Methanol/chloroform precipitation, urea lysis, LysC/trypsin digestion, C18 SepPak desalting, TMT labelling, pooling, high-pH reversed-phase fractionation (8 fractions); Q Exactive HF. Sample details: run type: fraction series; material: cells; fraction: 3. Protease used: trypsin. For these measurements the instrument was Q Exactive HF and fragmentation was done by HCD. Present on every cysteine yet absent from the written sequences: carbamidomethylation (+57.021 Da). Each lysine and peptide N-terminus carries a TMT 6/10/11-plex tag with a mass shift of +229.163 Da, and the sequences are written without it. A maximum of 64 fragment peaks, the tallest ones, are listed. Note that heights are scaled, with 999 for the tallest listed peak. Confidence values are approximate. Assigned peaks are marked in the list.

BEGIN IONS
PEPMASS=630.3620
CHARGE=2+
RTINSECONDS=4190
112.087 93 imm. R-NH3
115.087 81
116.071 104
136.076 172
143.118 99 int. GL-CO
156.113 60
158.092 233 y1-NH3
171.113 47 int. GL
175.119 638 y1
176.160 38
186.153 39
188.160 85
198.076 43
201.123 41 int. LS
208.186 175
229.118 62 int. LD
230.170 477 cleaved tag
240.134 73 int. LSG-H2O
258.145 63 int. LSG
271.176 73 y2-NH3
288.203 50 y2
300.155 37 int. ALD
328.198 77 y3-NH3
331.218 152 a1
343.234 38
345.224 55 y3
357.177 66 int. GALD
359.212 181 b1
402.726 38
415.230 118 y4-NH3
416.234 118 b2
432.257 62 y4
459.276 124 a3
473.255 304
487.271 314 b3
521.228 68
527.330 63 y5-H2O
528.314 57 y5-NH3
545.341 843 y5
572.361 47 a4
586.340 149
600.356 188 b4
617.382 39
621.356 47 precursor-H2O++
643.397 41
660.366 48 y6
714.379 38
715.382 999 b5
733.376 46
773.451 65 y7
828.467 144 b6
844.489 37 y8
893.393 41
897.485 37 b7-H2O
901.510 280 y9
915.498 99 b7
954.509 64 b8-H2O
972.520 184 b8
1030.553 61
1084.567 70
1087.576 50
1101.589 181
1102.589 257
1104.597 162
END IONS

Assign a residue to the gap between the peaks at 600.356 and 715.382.
The two peaks differ by 115.026; this matches aspartate (D), residue mass 115.027.

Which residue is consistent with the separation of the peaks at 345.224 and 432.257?
The spacing of 87.033 matches serine (S), whose residue mass is 87.032.

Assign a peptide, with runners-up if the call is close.
EGALDLSGLR
Chance of being right: 0.99

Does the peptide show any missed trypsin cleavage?
None.

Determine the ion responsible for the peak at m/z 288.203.
Peak at m/z 288.203, assigned y2: the last 2 residues (LR), charge 1+.

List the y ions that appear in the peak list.
y1, y2, y3, y4, y5, y6, y7, y8 and y9.